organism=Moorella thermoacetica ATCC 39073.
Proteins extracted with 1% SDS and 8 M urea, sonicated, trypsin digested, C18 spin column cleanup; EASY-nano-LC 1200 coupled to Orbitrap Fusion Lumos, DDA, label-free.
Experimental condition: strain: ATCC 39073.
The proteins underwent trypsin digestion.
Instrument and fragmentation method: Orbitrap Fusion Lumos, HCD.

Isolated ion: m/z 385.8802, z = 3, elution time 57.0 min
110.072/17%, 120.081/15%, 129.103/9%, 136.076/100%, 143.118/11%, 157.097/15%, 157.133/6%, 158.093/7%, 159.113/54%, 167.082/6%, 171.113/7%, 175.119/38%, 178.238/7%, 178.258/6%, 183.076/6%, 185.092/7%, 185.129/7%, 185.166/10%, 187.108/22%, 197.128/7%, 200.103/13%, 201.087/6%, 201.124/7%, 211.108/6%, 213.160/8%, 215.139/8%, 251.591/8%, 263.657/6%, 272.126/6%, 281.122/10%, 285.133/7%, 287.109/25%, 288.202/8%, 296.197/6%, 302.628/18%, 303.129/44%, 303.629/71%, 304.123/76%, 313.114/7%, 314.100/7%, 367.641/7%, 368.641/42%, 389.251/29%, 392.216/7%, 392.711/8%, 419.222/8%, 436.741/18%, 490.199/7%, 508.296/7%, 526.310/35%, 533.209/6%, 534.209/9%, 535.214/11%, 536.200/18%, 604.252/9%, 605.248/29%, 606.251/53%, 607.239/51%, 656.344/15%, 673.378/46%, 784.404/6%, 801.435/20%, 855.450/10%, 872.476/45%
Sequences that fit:
1. PSVAQFHTLR (prob. 99%)
Calculated monoisotopic mass: 1154.6196 Da
Intensity explained: 29%
Cleavages seen: 8 of 9
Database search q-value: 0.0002
Observed mass: 1154.619 Da
Order not shown by the fragments: P1-S2
Fragment ions:
* 110.07 = imm H
* 120.08 = imm F
* 157.10 = a2
* 158.09 = y1-NH3
* 167.08 = b2-H2O
* 175.12 = y1
* 185.09 = b2
* 263.66 = y4^2
* 288.20 = y2
* 389.25 = y3
* 392.22 = y6-H2O^2
* 392.71 = y6-NH3^2
* 436.74 = y7^2
* 508.30 = y4-H2O
* 526.31 = y4
* 673.38 = y5
* 784.40 = y6-NH3
* 801.44 = y6
* 855.45 = y7-NH3
* 872.48 = y7